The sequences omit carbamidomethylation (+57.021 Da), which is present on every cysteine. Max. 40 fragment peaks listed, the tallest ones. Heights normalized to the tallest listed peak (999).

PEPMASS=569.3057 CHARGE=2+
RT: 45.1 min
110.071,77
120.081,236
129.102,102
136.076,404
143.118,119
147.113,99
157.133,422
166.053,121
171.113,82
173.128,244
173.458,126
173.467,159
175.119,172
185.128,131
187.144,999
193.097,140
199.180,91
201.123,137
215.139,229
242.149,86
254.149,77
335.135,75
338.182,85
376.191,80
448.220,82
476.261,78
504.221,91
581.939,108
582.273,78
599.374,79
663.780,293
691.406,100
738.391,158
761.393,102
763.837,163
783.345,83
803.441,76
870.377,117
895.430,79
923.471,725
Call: TIGQYTWLR, probability 0.90
PTMs: none; Explained intensity: 43%; Cleavages seen: 3 of 8; Neutral mass: 1136.597 Da; Residues the ladder does not order: T1-I2, G3-Q4, Y5-L8
Identified fragments:
136.076,Y immonium
143.118,int IG-28
171.113,int IG
175.119,y_1
187.144,a_2
215.139,b_2
254.149,b_3-18
738.391,y_5
923.471,y_7

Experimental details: Proteins were proteolysed with trypsin. MS2 spectra: HCD, acquired on Orbitrap Fusion.